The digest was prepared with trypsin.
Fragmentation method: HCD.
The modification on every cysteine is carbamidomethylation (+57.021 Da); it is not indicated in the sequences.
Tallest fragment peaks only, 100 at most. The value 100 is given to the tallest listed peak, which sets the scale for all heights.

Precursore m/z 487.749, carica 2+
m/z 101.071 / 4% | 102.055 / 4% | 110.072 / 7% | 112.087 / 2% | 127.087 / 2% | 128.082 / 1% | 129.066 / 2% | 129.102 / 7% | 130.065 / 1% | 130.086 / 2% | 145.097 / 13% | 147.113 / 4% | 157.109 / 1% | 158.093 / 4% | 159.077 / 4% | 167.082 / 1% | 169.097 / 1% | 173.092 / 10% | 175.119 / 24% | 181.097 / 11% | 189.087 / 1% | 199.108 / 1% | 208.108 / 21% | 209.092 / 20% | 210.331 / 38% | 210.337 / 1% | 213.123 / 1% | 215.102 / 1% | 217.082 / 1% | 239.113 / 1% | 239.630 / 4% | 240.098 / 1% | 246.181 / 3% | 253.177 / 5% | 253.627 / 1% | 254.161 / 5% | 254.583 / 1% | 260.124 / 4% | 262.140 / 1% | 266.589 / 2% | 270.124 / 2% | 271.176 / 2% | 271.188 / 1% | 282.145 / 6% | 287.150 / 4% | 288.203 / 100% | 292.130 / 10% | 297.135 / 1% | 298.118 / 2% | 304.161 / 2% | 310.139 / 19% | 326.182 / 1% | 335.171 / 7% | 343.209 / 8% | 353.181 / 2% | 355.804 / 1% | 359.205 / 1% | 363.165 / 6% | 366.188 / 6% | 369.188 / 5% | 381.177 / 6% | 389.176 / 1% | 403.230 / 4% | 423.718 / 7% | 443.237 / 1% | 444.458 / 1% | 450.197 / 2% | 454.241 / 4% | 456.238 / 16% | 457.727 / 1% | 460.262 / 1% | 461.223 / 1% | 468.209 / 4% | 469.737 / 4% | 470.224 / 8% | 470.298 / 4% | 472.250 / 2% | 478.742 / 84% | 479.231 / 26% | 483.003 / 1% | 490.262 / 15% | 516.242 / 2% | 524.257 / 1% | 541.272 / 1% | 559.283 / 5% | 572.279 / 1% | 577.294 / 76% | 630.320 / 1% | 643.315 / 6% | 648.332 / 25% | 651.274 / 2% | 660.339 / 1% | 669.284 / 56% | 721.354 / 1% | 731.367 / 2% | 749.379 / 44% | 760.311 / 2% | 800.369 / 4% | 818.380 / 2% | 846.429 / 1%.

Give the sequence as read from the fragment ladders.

Precursor (2+) at m/z 487.749: neutral mass 973.483 Da.

y ladder (C-terminus first), start = water + proton (19.018):
y1 175.119: +156.101 = R
y2 288.203: +113.084 = L/I
y3 403.230: +115.027 = D
y4 490.262: +87.032 = S
y5 577.294: +87.032 = S
y6 648.332: +71.038 = A
y7 749.379: +101.047 = T
y8 846.429: +97.050 = P
Last y ion to MH+: 128.06 = Q

Calculated mass 973.483 Da; matched peptide QPTASSDLR. Caveat: nothing in these steps tells L from I.

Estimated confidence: almost certain
Peak assignments: y1 +R = 175.12, y2 +L = 288.20, y3 +D = 403.23, y4 +S = 490.26, y5 +S = 577.29, y6 +A = 648.33, y7 +T = 749.38, y8 +P = 846.43, y8^2+ = 423.72, y1-H2O = 157.11, y1-NH3 = 158.09, y2-NH3 = 271.18, y4-H2O = 472.25, y5-H2O = 559.28, y6-H2O = 630.32, y7-H2O = 731.37, y7-H2O^2+ = 366.19, b2-H2O = 208.11, b2-NH3 = 209.09, b3-NH3 = 310.14, b4-NH3 = 381.18, b5-NH3 = 468.21, b7-H2O = 669.28, a1 = 101.07, precursor-H2O^2+ = 478.74, precursor-NH3^2+ = 479.23, internal-TA-CO = 145.10, internal-AS = 159.08, internal-TA = 173.09, internal-PT-H2O = 181.10, internal-PT = 199.11, internal-TAS = 260.12, Imm-R-NH3 = 112.09